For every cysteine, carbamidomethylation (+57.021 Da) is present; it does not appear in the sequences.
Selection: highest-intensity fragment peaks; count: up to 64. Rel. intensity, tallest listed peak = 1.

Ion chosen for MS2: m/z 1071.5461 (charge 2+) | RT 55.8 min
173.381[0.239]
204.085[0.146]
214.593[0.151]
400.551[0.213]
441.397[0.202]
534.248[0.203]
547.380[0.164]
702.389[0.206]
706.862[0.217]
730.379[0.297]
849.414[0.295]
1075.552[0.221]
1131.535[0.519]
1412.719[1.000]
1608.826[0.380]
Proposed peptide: VPSYSPVPLAPANPFADANSK (90%)
Modifications: none; Chemical formula: C98H148N24O30; Precursor mass error: -0.8 ppm; Cleavages seen: 5 of 20; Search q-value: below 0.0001; Source protein: Periplasmic oligopeptide-binding protein (oppA, A0A0D8FXN5); Protein positions: 394-414; Measured neutral mass: 2141.078 Da; Termini: one end was not made by the enzyme
Labelled peaks:
b5: 534.248
y14^2: 706.862
b7: 730.379
y8: 849.414
y11: 1131.535
y14: 1412.719
b16: 1608.826

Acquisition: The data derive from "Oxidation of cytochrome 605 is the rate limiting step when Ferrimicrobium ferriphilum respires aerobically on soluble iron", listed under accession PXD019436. The sample derives from Ferrimicrobium acidiphilum DSM 19497. Conditions of this sample: strain: DSM 19497; material: cells. Protease: trypsin. Data were collected with HCD fragmentation on Orbitrap Fusion.